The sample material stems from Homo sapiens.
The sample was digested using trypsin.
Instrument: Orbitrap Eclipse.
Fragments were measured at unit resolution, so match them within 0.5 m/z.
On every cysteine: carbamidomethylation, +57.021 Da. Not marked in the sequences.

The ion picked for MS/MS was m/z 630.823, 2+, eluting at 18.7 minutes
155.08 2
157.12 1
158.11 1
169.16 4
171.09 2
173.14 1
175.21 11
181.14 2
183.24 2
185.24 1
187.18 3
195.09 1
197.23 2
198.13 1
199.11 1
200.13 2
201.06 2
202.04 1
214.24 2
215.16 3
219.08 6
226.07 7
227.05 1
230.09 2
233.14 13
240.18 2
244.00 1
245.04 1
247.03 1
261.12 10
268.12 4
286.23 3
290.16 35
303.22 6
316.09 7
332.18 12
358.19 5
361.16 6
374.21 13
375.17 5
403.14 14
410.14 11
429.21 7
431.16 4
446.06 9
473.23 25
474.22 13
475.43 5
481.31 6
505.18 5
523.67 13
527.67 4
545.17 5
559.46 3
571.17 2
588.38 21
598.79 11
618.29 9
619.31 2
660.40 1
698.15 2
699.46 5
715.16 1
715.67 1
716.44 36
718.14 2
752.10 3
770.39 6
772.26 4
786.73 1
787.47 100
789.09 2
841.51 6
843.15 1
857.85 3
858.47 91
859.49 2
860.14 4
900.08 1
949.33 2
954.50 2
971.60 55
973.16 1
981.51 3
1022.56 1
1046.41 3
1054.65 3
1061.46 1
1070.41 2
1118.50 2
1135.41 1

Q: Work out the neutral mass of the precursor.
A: Taking the proton mass 1.00728 off the m/z and then multiplying by 2 gives 1259.631 Da.

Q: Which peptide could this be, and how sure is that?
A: (+42.01)-M(+15.99)RGAARAAWGR
Reliability: 0.95
Next best: none in contention

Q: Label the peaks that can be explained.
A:
- y7, 787.47
- y8, 858.47
- y6, 716.44
- b3, 403.14
- b4, 474.22
- y1, 175.21
- y7-NH3, 770.39
- y8-NH3, 841.51
- b5, 545.17
- y6-NH3, 699.46
- b7, 772.26
- y2-NH3, 215.16
- y10-NH3, 1054.65
- y8 M+1, 859.49